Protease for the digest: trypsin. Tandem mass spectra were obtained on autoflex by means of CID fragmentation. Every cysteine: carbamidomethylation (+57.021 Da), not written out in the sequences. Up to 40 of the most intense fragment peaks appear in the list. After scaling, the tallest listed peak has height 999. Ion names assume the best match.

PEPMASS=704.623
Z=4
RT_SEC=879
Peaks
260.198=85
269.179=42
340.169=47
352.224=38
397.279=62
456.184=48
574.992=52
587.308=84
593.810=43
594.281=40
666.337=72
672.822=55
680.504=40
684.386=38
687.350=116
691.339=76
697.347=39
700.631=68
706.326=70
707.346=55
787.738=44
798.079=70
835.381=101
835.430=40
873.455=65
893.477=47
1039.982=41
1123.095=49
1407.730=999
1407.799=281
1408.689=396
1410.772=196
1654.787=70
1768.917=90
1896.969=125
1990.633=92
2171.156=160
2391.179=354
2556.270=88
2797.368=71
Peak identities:
- 260.20: y2
- 587.31: y5
- 893.48: y17++
- 2171.16: y21
- 2391.18: y23
- 835.43: y24+++
- 2556.27: b25
- 1768.92: y17-NH3
- 1896.97: y18-NH3
Possible sequences: {"PTIIGYGSLQQGTHGVHGSPLKPDDIK": "tentative"}
Neutral mass: 2814.463 Da